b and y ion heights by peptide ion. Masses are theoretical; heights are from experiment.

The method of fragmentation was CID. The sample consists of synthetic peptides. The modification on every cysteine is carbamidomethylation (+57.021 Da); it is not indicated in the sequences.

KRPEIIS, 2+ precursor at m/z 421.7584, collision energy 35
[219.134, 60] "y(2)"
[285.203, 60] "b(2)"
[312.695, 80] "b(5)²⁺"
[369.237, 999] "b(6)²⁺"
[511.299, 70] "b(4)"
[558.313, 50] "y(5)"
[624.383, 280] "b(5)"
[714.414, 20] "y(6)"
[737.467, 80] "b(6)"

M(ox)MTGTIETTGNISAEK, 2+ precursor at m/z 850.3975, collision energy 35
[276.155, 30] "y(2)"
[279.083, 110] "b(2)"
[347.193, 70] "y(3)"
[380.131, 70] "b(3)"
[434.225, 350] "y(4)"
[437.152, 30] "b(4)"
[538.200, 70] "b(5)"
[547.309, 100] "y(5)"
[581.801, 10] "y(11)²⁺"
[651.284, 160] "b(6)"
[660.836, 10] "y(13)²⁺"
[661.352, 150] "y(6)"
[711.360, 80] "y(14)²⁺"
[718.373, 380] "y(7)"
[776.880, 70] "y(15)²⁺"
[780.327, 150] "b(7)"
[819.421, 529] "y(8)"
[881.374, 50] "b(8)"
[920.468, 539] "y(9)"
[982.422, 130] "b(9)"
[1039.443, 20] "b(10)"
[1049.511, 999] "y(10)"
[1153.486, 30] "b(11)"
[1162.595, 410] "y(11)"
[1263.643, 80] "y(12)"
[1266.570, 170] "b(12)"
[1320.664, 370] "y(13)"
[1353.603, 60] "b(13)"
[1421.712, 270] "y(14)"
[1424.640, 50] "b(14)"
[1552.752, 20] "y(15)"
[1553.682, 70] "b(15)"

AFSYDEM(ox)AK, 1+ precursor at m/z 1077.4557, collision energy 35
[365.185, 400] "y(3)"
[469.208, 40] "b(4)"
[494.228, 959] "y(4)"
[584.235, 290] "b(5)"
[609.255, 220] "y(5)"
[713.278, 30] "b(6)"
[772.318, 450] "y(6)"
[859.350, 999] "y(7)"
[860.313, 340] "b(7)"
[931.350, 699] "b(8)"
[1006.419, 90] "y(8)"

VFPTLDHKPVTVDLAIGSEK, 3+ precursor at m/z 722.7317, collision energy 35
[247.144, 21] "b(2)"
[420.209, 21] "y(4)"
[445.245, 42] "b(4)"
[533.293, 42] "y(5)"
[604.330, 62] "y(6)"
[614.843, 62] "y(12)²⁺"
[747.420, 104] "y(14)²⁺"
[804.933, 62] "y(15)²⁺"
[832.441, 83] "y(8)"
[861.475, 62] "y(16)²⁺"
[911.999, 62] "y(17)²⁺"
[931.509, 42] "y(9)"
[938.509, 21] "b(8)"
[960.525, 999] "y(18)²⁺"
[1032.557, 62] "y(10)"
[1034.060, 21] "y(19)²⁺"
[1228.678, 62] "y(12)"

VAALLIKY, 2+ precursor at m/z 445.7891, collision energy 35
[171.113, 260] "b(2)"
[182.081, 709] "y(1)"
[242.150, 240] "b(3)"
[310.176, 270] "y(2)"
[355.234, 609] "b(4)"
[360.736, 50] "y(6)²⁺"
[423.260, 529] "y(3)"
[468.318, 430] "b(5)"
[536.344, 519] "y(4)"
[581.402, 859] "b(6)"
[649.428, 220] "y(5)"
[709.497, 999] "b(7)"
[720.465, 779] "y(6)"
[791.503, 110] "y(7)"

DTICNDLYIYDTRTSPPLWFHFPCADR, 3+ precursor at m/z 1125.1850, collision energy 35
[451.701, 50] "y(7)²⁺"
[521.214, 20] "y(4)"
[525.235, 30] "y(8)²⁺"
[604.240, 20] "b(5)"
[618.266, 210] "y(5)"
[719.266, 40] "b(6)"
[723.343, 40] "y(11)²⁺"
[765.335, 150] "y(6)"
[771.869, 320] "y(12)²⁺"
[815.385, 60] "y(13)²⁺"
[832.351, 40] "b(7)"
[865.909, 40] "y(14)²⁺"
[902.394, 140] "y(7)"
[916.412, 20] "b(15)²⁺"
[943.960, 70] "y(15)²⁺"
[964.938, 20] "b(16)²⁺"
[994.483, 999] "y(16)²⁺"
[995.414, 370] "b(8)"
[1013.465, 40] "b(17)²⁺"
[1049.462, 160] "y(8)"
[1051.997, 130] "y(17)²⁺"
[1070.007, 50] "b(18)²⁺"
[1108.498, 100] "b(9)"
[1133.529, 30] "y(18)²⁺"
[1163.046, 10] "b(19)²⁺"
[1190.071, 350] "y(19)²⁺"
[1235.542, 90] "y(9)"
[1236.581, 70] "b(20)²⁺"
[1271.561, 430] "b(10)"
[1305.110, 130] "b(21)²⁺"
[1328.144, 330] "y(21)²⁺"
[1348.625, 30] "y(10)"
[1378.644, 200] "b(22)²⁺"
[1385.658, 160] "y(22)²⁺"
[1386.588, 120] "b(11)"
[1427.171, 20] "b(23)²⁺"
[1442.679, 270] "y(23)²⁺"
[1445.678, 50] "y(11)"
[1487.636, 10] "b(12)"
[1507.186, 50] "b(24)²⁺"
[1522.695, 290] "y(24)²⁺"
[1542.731, 80] "y(12)"
[1579.237, 30] "y(25)²⁺"
[1600.218, 130] "b(26)²⁺"
[1629.763, 10] "y(13)"
[1643.737, 10] "b(13)"
[1730.811, 20] "y(14)"
[1744.785, 20] "b(14)"
[1831.817, 80] "b(15)"

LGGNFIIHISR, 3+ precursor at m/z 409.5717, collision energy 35
[171.113, 40] "b(2)"
[256.651, 20] "y(4)²⁺"
[313.193, 20] "y(5)²⁺"
[369.735, 30] "y(6)²⁺"
[375.235, 20] "y(3)"
[443.269, 40] "y(7)²⁺"
[500.290, 30] "y(8)²⁺"
[512.294, 30] "y(4)"
[528.801, 410] "y(9)²⁺"
[557.312, 999] "y(10)²⁺"
[625.378, 30] "y(5)"

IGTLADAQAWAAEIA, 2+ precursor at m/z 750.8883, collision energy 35
[272.160, 100] "b(3)"
[332.182, 100] "y(3)"
[385.245, 100] "b(4)"
[403.219, 100] "y(4)"
[456.282, 50] "b(5)"
[474.256, 200] "y(5)"
[571.309, 200] "b(6)"
[642.346, 350] "b(7)"
[660.335, 300] "y(6)"
[731.372, 300] "y(7)"
[770.404, 200] "b(8)"
[841.441, 250] "b(9)"
[859.431, 150] "y(8)"
[930.468, 100] "y(9)"
[1027.521, 550] "b(10)"
[1098.558, 300] "b(11)"
[1169.595, 200] "b(12)"
[1298.638, 999] "b(13)"

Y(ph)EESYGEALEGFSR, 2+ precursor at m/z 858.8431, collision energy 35
[262.151, 110] "y(2)"
[373.080, 170] "b(2)"
[390.206, 50] "y(7)²⁺"
[409.219, 60] "y(3)"
[454.727, 30] "y(8)²⁺"
[466.241, 470] "y(4)"
[483.238, 40] "y(9)²⁺"
[502.122, 130] "b(3)"
[564.770, 60] "y(10)²⁺"
[589.154, 110] "b(4)"
[595.283, 539] "y(5)"
[608.286, 30] "y(11)²⁺"
[672.807, 50] "y(12)²⁺"
[708.367, 440] "y(6)"
[737.328, 280] "y(13)²⁺"
[752.217, 360] "b(5)"
[779.405, 589] "y(7)"
[809.239, 410] "b(6)"
[908.447, 170] "y(8)"
[938.282, 280] "b(7)"
[965.469, 999] "y(9)"
[1009.319, 220] "b(8)"
[1122.403, 340] "b(9)"
[1128.532, 320] "y(10)"
[1215.564, 330] "y(11)"
[1251.445, 350] "b(10)"
[1308.467, 80] "b(11)"
[1344.607, 190] "y(12)"
[1455.535, 200] "b(12)"
[1473.649, 190] "y(13)"
[1542.567, 170] "b(13)"

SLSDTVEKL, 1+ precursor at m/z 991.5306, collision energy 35
[288.155, 13] "b(3)"
[389.239, 289] "y(3)"
[403.182, 302] "b(4)"
[488.308, 210] "y(4)"
[504.230, 302] "b(5)"
[589.356, 868] "y(5)"
[603.298, 697] "b(6)"
[704.383, 368] "y(6)"
[732.341, 999] "b(7)"
[791.415, 697] "y(7)"
[860.436, 473] "b(8)"
[904.499, 26] "y(8)"

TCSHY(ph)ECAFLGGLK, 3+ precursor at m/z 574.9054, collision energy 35
[243.592, 10] "b(4)²⁺"
[244.166, 40] "y(5)²⁺"
[260.197, 20] "y(2)"
[262.086, 100] "b(2)"
[317.218, 90] "y(3)"
[349.118, 20] "b(3)"
[353.218, 10] "y(7)²⁺"
[365.107, 20] "b(5)²⁺"
[374.240, 290] "y(4)"
[429.628, 130] "b(6)²⁺"
[433.234, 80] "y(8)²⁺"
[486.177, 50] "b(4)"
[487.324, 440] "y(5)"
[497.755, 30] "y(9)²⁺"
[509.643, 350] "b(7)²⁺"
[545.162, 410] "b(8)²⁺"
[619.270, 180] "y(10)²⁺"
[634.392, 539] "y(6)"
[675.238, 250] "b(10)²⁺"
[687.799, 50] "y(11)²⁺"
[703.749, 30] "b(11)²⁺"
[705.429, 360] "y(7)"
[729.206, 40] "b(5)"
[731.315, 999] "y(12)²⁺"
[732.260, 200] "b(12)²⁺"
[788.802, 60] "b(13)²⁺"
[811.331, 110] "y(13)²⁺"
[858.249, 60] "b(6)"
[865.460, 90] "y(8)"
[1018.279, 30] "b(7)"
[1089.317, 80] "b(8)"
[1236.385, 10] "b(9)"
[1237.532, 10] "y(10)"

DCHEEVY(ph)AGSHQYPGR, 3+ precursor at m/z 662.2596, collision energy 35
[232.140, 33] "y(2)"
[276.065, 133] "b(2)"
[329.193, 566] "y(3)"
[379.191, 366] "y(6)²⁺"
[413.124, 233] "b(3)"
[422.707, 200] "y(7)²⁺"
[451.217, 166] "y(8)²⁺"
[486.736, 133] "y(9)²⁺"
[492.257, 599] "y(4)"
[507.157, 166] "b(7)²⁺"
[542.166, 366] "b(4)"
[542.676, 166] "b(8)²⁺"
[571.186, 233] "b(9)²⁺"
[608.251, 766] "y(10)²⁺"
[614.702, 233] "b(10)²⁺"
[620.315, 999] "y(5)"
[671.209, 133] "b(5)"
[683.232, 100] "b(11)²⁺"
[722.306, 366] "y(12)²⁺"
[747.261, 533] "b(12)²⁺"
[757.374, 200] "y(6)"
[770.277, 200] "b(6)"
[786.828, 799] "y(13)²⁺"
[828.793, 333] "b(13)²⁺"
[844.406, 166] "y(7)"
[855.357, 766] "y(14)²⁺"
[877.319, 100] "b(14)²⁺"
[901.427, 100] "y(8)"
[905.830, 100] "b(15)²⁺"
[935.372, 100] "y(15)²⁺"
[972.465, 133] "y(9)"
[1013.307, 100] "b(7)"
[1084.344, 33] "b(8)"
[1141.366, 133] "b(9)"
[1228.398, 67] "b(10)"

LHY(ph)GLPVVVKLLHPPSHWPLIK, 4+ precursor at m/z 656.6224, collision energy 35
[251.150, 120] "b(2)"
[260.197, 20] "y(2)"
[381.173, 50] "b(6)²⁺"
[397.240, 30] "y(6)²⁺"
[430.707, 30] "b(7)²⁺"
[440.756, 10] "y(7)²⁺"
[470.334, 90] "y(4)"
[471.607, 40] "b(12)³⁺"
[480.241, 40] "b(8)²⁺"
[489.282, 40] "y(8)²⁺"
[494.180, 60] "b(3)"
[517.293, 50] "b(13)³⁺"
[522.649, 60] "y(13)³⁺"
[529.775, 30] "b(9)²⁺"
[537.808, 999] "y(9)²⁺"
[549.644, 10] "b(14)³⁺"
[551.201, 40] "b(4)"
[555.672, 80] "y(14)³⁺"
[581.995, 20] "b(15)³⁺"
[588.694, 110] "y(15)³⁺"
[593.823, 50] "b(10)²⁺"
[606.338, 90] "y(10)²⁺"
[611.006, 40] "b(16)³⁺"
[621.717, 30] "y(16)³⁺"
[662.880, 20] "y(11)²⁺"
[664.285, 150] "b(5)"
[691.763, 30] "y(18)³⁺"
[706.907, 40] "b(12)²⁺"
[710.770, 120] "y(19)³⁺"
[718.719, 130] "b(18)³⁺"
[719.422, 430] "y(12)²⁺"
[751.070, 90] "b(19)³⁺"
[761.338, 60] "b(6)"
[775.436, 569] "b(13)²⁺"
[783.469, 300] "y(13)²⁺"
[788.764, 230] "b(20)³⁺"
[791.780, 490] "y(20)³⁺"
[793.472, 40] "y(6)"
[823.963, 40] "b(14)²⁺"
[826.459, 260] "b(21)³⁺"
[833.004, 200] "y(14)²⁺"
[837.466, 30] "y(21)³⁺"
[860.407, 180] "b(7)"
[880.504, 40] "y(7)"
[882.538, 180] "y(15)²⁺"
[916.005, 10] "b(16)²⁺"
[932.072, 20] "y(16)²⁺"
[959.475, 120] "b(8)"
[977.557, 60] "y(8)"
[980.598, 50] "y(17)²⁺"
[984.535, 30] "b(17)²⁺"
[1058.543, 100] "b(9)"
[1074.609, 100] "y(9)"
[1077.574, 40] "b(18)²⁺"
[1211.668, 10] "y(10)"
[1299.722, 20] "b(11)"

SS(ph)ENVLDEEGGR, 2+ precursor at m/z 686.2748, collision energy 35
[232.140, 40] "y(2)"
[255.038, 30] "b(2)"
[289.162, 200] "y(3)"
[331.641, 220] "y(6)²⁺"
[384.080, 20] "b(3)"
[418.204, 210] "y(4)"
[494.738, 40] "y(9)²⁺"
[498.123, 160] "b(4)"
[547.247, 300] "y(5)"
[597.192, 330] "b(5)"
[642.759, 80] "y(11)²⁺"
[662.274, 769] "y(6)"
[710.276, 70] "b(6)"
[775.358, 999] "y(7)"
[825.303, 90] "b(7)"
[874.427, 150] "y(8)"
[954.345, 30] "b(8)"
[988.469, 80] "y(9)"
[1083.388, 40] "b(9)"
[1117.512, 30] "y(10)"
[1140.409, 10] "b(10)"
[1197.431, 20] "b(11)"